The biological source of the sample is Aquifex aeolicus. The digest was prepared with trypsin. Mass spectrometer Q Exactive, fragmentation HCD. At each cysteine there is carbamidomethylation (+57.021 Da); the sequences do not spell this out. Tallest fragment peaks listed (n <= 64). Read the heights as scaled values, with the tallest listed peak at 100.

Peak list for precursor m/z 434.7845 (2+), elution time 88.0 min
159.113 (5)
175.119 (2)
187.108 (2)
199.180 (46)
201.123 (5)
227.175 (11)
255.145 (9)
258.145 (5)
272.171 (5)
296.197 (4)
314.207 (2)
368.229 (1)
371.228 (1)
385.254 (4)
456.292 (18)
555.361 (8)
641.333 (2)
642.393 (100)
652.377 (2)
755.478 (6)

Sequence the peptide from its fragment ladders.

At charge 2+, a precursor m/z of 434.7845 gives a neutral mass of 867.554 Da.

Beginning at water plus a proton (19.018), read the y ions from the C-terminus:
y1 175.119: +156.101 = R
y2 272.171: +97.052 = P
y3 385.254: +113.083 = L/I
y4 456.292: +71.038 = A
y5 555.361: +99.069 = V
y6 642.393: +87.032 = S
y7 755.478: +113.085 = L/I
Intact peptide (MH+) less the final y ion: 113.08 = L/I

b-ion series, N-terminus onward, starting at 1.007 (a proton):
b2 227.175: +226.168 = maybe L/I + L/I
b3 314.207: +87.032 = S

The peptide in the match is LISVALPR, at 867.554 Da by calculation. The masses do not tell L from I, so that choice is not read from the ladders.

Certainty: 99%
Matched peaks: y1 +R (175.12); y2 +P (272.17); y3 +L (385.25); y4 +A (456.29); y5 +V (555.36); y6 +S (642.39); y7 +I (755.48); b2 +LI (227.18); b3 +S (314.21); y2-NH3 (255.15); y3-NH3 (368.23); b3-H2O (296.20); a2 (199.18); int(SV-CO) (159.11); int(SV) (187.11); int(IS) (201.12); int(SVA) (258.15); int(ISVA) (371.23)